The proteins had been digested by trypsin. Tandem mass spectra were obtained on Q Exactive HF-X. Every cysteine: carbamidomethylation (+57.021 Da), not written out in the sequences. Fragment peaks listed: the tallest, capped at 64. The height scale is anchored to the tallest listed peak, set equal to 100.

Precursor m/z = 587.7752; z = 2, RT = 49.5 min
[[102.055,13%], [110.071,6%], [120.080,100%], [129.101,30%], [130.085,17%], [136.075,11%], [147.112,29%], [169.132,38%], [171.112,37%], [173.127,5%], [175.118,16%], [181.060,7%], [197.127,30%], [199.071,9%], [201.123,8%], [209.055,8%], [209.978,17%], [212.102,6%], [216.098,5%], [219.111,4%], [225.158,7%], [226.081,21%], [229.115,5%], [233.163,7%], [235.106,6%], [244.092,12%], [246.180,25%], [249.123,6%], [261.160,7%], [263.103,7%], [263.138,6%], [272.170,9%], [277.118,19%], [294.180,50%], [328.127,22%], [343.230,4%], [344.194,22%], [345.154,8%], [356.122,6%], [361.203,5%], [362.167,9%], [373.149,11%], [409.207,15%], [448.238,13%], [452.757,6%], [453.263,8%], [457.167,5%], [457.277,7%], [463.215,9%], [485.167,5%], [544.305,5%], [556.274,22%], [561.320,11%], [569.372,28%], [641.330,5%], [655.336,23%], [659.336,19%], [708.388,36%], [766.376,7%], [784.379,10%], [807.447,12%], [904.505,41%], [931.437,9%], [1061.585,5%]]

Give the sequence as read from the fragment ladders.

In neutral form, the 2+ precursor at m/z 587.7752 has a mass of 1173.536 Da.

Series: y; read from: C-terminus; start: water plus a proton (19.018):
y1 147.112: +128.094 = K
y2 294.180: +147.068 = F
y3 409.207: +115.027 = D
y4 556.274: +147.067 = F
y5 655.336: +99.062 = V
y6 784.379: +129.043 = E
Difference between MH+ and the last y ion: 390.16 = an unread stretch

From these steps alone: [390.16]EVFDFK.

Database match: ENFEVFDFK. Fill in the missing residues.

390.16 Da is ENF, whose residues add up to 390.154.
Peptide mass: 1173.534 Da (calculated).

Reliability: confident
Fragment ions: [(102.06, "a1"), (120.08, "F immonium"), (129.10, "y1-H2O"), (130.09, "y1-NH3"), (147.11, "y1"), (216.10, "a2"), (226.08, "b2-H2O"), (244.09, "b2"), (294.18, "y2"), (362.17, "int. VFD"), (373.15, "b3-H2O"), (409.21, "y3"), (556.27, "y4"), (655.34, "y5"), (766.38, "y6-H2O"), (784.38, "y6")]
Likely co-fragmented peptide: IGVPVFLSDVK, charge 2, m/z 587.35; its peaks: b2 171.11, y2 246.18, y3 361.20, y4 448.24, y5 561.32, y6 708.39, y8 904.51